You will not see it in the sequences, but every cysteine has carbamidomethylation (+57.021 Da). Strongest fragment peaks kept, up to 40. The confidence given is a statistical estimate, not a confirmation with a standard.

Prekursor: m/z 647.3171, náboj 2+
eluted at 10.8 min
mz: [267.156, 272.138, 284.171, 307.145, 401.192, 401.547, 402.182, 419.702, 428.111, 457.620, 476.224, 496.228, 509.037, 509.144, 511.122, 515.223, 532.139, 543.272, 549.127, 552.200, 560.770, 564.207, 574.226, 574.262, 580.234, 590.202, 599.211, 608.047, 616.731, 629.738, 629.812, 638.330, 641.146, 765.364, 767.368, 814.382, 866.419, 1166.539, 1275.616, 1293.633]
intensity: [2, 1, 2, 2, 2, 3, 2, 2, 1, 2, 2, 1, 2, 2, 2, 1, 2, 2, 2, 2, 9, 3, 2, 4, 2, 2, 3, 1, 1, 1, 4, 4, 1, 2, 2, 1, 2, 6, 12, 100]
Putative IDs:
#1 RDELNHTGSHK 90%
Elemental formula: C52H84N20O19; Calculated mass: 1292.6222 Da; Explained intensity: 55%; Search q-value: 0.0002; From protein: Tryptophan synthase beta chain (trpB, P12290); Protein positions: 89-99; Order taken from the database: R1-D2, E3-H6, G8-S9
Fragment matches: 272.138 is b2, 284.171 is y2, 574.262 is b10 2+, 765.364 is b6, 866.419 is b7, 1293.633 is prec

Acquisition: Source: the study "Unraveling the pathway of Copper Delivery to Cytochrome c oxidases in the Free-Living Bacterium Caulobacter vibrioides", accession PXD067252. The biological source of the sample is Caulobacter vibrioides NA1000. The sample: strain: NA1000; material: whole cells. Proteolysis was carried out with trypsin. Tandem mass spectra were obtained on timsTOF Pro.